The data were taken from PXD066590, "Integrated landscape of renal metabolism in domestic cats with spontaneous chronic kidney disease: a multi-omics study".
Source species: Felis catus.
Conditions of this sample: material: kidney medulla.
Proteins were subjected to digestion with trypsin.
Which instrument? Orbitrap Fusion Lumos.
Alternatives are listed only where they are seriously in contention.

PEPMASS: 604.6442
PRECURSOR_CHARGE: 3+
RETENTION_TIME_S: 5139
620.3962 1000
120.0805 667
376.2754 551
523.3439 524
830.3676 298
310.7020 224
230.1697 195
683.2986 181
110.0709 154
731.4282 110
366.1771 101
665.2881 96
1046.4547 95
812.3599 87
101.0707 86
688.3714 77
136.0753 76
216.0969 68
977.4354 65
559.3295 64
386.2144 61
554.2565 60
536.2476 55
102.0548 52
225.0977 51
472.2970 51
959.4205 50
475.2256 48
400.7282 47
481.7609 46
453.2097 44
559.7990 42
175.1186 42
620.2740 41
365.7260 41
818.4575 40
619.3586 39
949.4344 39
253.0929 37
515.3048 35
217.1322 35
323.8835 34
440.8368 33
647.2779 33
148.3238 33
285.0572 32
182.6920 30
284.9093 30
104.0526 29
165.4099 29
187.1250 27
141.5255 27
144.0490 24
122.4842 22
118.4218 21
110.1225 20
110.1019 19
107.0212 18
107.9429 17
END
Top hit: LDHSTEFFSQPFK[+229.1629] (confidence 99%)
Molecular formula: C82[13C]4H123N18[15N]O24
Backbone bonds with an ion: 9 of 12
Species: Felis catus
Fragment annotation: 101.0707: imm. Q | 102.0548: imm. E | 110.0709: imm. H | 120.0805: imm. F | 216.0969: SQ internal | 225.0977: HS internal | 230.1697: cleaved tag | 253.0929: DH internal | 310.7020: y3++ | 366.1771: b3 | 376.2754: y1 | 453.2097: b4 | 523.3439: y2 | 536.2476: b5-H2O | 554.2565: b5 | 620.3962: y3 | 665.2881: b6-H2O | 683.2986: b6 | 731.4282: y4-NH3 | 812.3599: b7-H2O | 818.4575: y5-NH3 | 830.3676: b7 | 949.4344: a8 | 959.4205: b8-H2O | 977.4354: b8 | 1046.4547: b9-H2O